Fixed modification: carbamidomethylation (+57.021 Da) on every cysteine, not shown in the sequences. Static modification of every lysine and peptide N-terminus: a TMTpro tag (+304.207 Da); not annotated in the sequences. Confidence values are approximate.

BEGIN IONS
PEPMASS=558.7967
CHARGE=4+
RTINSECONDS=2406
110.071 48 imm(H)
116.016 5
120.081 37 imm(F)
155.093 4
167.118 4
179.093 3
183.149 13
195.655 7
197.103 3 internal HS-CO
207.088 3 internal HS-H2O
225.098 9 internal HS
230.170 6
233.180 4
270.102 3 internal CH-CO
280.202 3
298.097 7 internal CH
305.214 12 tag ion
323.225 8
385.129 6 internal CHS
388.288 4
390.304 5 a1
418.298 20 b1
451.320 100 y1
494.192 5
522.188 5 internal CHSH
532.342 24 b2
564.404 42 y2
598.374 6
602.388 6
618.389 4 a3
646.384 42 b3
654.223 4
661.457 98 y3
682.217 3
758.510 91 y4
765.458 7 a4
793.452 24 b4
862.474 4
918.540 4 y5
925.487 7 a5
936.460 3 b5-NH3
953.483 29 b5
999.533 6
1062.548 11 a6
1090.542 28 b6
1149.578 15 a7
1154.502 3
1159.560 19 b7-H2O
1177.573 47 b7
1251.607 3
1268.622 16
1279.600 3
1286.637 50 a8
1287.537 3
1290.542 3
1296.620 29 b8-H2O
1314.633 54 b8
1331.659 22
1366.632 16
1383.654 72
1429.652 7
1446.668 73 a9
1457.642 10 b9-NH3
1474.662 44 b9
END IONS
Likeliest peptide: INNFCHSHCPPIK, very strong
Mods: only the fixed ones; Calculated mass: 2231.1589 Da; Precursor error: -0.5 ppm; Bond coverage: 12 of 12; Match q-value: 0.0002; Organism: Rattus norvegicus

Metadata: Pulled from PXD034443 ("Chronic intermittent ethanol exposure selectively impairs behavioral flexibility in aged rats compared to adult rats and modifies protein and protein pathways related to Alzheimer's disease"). organism=Rattus norvegicus. Sample details: material: hippocampus; time: aged (70 weeks old at start); tmt mix: ethanol gavage and water gavage rats; fraction: 12. Protein digestion was performed with trypsin. Spectrometer: Q Exactive HF.